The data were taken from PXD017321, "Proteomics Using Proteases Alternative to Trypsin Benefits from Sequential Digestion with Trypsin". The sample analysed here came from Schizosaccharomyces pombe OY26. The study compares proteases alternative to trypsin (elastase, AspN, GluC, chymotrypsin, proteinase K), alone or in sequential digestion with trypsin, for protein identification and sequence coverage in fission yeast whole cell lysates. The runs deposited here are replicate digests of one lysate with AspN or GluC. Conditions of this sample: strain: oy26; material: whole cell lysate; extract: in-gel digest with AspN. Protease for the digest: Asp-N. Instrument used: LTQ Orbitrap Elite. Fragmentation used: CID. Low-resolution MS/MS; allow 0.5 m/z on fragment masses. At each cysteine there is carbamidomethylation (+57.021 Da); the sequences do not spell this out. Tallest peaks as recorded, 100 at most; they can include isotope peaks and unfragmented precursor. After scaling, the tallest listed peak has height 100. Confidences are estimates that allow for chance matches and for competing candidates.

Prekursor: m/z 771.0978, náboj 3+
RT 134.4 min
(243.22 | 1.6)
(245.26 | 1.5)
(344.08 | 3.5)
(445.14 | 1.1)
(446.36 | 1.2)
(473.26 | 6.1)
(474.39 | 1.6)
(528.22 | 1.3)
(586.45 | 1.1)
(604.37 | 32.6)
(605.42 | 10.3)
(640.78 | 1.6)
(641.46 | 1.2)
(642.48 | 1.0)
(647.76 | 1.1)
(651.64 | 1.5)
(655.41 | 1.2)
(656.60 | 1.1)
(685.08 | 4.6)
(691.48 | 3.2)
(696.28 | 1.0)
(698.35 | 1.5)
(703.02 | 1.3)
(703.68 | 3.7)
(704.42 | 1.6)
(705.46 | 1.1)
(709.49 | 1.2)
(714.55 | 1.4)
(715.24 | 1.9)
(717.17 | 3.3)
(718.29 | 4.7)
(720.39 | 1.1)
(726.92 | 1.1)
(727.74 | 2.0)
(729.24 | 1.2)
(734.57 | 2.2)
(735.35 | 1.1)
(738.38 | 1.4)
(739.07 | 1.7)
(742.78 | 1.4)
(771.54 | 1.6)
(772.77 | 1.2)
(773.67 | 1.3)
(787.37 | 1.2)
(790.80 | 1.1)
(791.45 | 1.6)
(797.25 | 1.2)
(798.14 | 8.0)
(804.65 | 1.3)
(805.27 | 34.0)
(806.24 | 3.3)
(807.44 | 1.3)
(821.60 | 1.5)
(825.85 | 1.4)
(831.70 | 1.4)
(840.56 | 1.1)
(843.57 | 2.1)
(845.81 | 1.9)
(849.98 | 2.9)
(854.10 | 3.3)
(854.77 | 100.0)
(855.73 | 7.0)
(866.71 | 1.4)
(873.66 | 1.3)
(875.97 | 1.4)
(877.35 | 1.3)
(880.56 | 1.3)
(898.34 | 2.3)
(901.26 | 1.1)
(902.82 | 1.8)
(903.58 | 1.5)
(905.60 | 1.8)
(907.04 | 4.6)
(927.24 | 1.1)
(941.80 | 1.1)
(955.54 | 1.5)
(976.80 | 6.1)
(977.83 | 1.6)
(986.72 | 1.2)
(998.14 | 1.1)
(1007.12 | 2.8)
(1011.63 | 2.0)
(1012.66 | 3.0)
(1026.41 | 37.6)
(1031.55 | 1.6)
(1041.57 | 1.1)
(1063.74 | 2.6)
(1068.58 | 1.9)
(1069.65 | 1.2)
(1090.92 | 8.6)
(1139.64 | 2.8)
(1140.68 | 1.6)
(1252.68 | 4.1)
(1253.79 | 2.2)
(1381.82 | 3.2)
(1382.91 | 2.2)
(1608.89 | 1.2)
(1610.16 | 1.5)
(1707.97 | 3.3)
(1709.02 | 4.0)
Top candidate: DAIDLLQELGAIEKVVPFVEL
How sure: 99%
Mods: none
Chemical formula: C107H175N23O33
Monoisotopic mass: 2310.2723 Da
Error: -0.3 ppm
Backbone bonds with an ion: 9 of 20
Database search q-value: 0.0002
From protein: 26S proteasome regulatory subunit rpn1 (rpn1, P87048)
Location: 205-225
Protein's organism: Schizosaccharomyces pombe
Measured neutral mass: 2310.272 Da
Identified fragments: 854.77 (b16^2+); 1026.41 (b19^2+); 805.27 (b15^2+); 604.37 (y5); 605.42 (y5 iso1); 1090.92 (b20^2+); 976.80 (b18^2+); 1252.68 (b12); 1709.02 (b16 iso1); 1707.97 (b16); 691.48 (b13^2+); 1381.82 (b13); 1139.64 (b11); 898.34 (b8); 1382.91 (b13 iso1); 1253.79 (b12 iso1); 1140.68 (b11 iso1)